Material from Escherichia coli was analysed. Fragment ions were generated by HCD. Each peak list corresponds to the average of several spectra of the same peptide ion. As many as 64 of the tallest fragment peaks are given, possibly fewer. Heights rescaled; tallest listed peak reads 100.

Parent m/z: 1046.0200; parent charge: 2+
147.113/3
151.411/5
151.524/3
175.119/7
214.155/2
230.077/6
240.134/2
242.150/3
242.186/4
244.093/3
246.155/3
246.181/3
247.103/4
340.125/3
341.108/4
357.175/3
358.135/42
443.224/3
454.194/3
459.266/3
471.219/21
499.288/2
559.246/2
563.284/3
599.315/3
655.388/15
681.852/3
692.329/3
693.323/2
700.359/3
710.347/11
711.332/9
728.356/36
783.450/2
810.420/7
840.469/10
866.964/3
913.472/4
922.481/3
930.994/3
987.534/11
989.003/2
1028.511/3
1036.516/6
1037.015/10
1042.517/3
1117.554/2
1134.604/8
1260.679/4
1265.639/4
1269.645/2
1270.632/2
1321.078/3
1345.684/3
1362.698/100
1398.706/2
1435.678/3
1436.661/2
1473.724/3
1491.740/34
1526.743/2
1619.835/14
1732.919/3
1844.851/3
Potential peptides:
  N(deam)DQLKEPMFFGQPVNVAR, probability 0.98
Formula: C93H143N25O28S | Monoisotopic mass: 2090.0255 Da | Explained intensity: 59% | Protein match: Ribonucleoside-diphosphate reductase 1 subunit beta (nrdB, P69924) | Residues: 11-28 | Taxon: Escherichia coli
Marked peaks:
- 175.119: y1
- 214.155: internal QL-CO
- 242.150: internal QL
- 242.186: internal LK
- 244.093: internal DQ
- 246.155: y2
- 341.108: b3-H2O
- 357.175: internal DQL
- 454.194: b4-H2O
- 459.266: y4
- 499.288: internal QLKE
- 655.388: y6
- 681.852: y12++
- 711.332: b6-H2O
- 783.450: y7
- 810.420: y14++
- 840.469: y8
- 866.964: y15++
- 922.481: y16-NH3++
- 930.994: y16++
- 987.534: y9
- 1037.015: precursor-H2O++
- 1134.604: y10
- 1265.639: y11
- 1345.684: y12-NH3
- 1362.698: y12
- 1436.661: b12
- 1473.724: y13-H2O
- 1491.740: y13
- 1619.835: y14
- 1732.919: y15